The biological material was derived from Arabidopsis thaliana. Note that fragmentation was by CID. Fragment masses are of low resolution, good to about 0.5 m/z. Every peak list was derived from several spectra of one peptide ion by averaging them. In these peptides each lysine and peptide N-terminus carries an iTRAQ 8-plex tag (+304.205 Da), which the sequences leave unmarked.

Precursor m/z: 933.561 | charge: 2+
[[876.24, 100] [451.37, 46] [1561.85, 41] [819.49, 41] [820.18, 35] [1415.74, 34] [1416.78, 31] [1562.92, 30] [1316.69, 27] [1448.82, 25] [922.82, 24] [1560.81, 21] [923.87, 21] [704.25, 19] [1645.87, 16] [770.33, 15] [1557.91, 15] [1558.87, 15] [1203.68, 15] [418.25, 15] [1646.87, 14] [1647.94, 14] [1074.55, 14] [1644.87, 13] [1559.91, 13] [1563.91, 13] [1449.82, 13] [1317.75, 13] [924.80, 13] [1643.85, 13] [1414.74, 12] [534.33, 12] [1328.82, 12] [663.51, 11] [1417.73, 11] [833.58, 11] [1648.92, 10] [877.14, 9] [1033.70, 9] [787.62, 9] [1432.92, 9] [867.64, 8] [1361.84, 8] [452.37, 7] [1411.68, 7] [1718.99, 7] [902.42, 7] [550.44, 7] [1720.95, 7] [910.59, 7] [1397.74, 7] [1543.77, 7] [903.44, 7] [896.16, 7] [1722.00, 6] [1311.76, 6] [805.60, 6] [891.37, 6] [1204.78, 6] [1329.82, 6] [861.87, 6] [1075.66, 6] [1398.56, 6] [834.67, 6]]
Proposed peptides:
1. LSAQELQELVK	99%
Modifications: only the fixed ones
Explained intensity: 33%
Cleavages seen: 8 of 10
Protein: Thioredoxin-like protein CITRX, chloroplastic (CITRX, Q9M7X9)
Residues whose order the peaks leave open: A3-Q4, L6-Q7
Ion assignments: 451.37: y1; 1415.74: b10; 1416.78: b10 M+1; 1316.69: b9; 1448.82: y10; 704.25: b4; 1203.68: b8; 418.25: b1; 1074.55: b7; 1449.82: y10 M+1; 1317.75: b9 M+1; 663.51: y3; 1033.70: y6; 1361.84: y9; 452.37: y1 M+1; 902.42: y5-H2O; 550.44: y2; 1397.74: b10-H2O; 1204.78: b8 M+1; 1075.66: b7 M+1; 1398.56: b10-H2O M+1